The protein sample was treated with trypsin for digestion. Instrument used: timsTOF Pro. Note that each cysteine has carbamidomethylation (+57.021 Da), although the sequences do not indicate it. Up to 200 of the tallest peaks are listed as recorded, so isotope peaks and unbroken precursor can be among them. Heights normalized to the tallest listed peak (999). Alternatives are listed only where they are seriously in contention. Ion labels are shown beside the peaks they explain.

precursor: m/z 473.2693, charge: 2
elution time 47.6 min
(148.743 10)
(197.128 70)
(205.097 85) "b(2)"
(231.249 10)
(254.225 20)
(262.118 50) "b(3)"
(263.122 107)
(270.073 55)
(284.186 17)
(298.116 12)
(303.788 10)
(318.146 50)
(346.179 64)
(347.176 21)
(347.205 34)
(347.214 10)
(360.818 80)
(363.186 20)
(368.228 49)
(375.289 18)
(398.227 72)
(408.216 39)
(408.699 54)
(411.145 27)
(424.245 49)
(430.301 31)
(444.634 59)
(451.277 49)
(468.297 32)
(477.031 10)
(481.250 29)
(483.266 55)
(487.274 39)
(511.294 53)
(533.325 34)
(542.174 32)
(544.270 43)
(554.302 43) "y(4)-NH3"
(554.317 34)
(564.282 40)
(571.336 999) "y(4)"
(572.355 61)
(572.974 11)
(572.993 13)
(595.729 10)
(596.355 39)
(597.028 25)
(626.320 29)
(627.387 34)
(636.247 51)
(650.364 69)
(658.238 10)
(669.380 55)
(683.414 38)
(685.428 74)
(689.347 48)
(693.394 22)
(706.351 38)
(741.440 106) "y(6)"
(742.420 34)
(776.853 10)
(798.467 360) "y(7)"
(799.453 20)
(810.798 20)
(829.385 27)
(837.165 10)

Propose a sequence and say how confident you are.
FGGLPWLR (0.90)

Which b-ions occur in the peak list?
b2 and b3.

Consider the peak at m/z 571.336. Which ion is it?
m/z 571.336 = y(4); the last 4 residues (PWLR), charge 1+.

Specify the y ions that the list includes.
y4, y6 and y7.

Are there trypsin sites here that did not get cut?
Zero.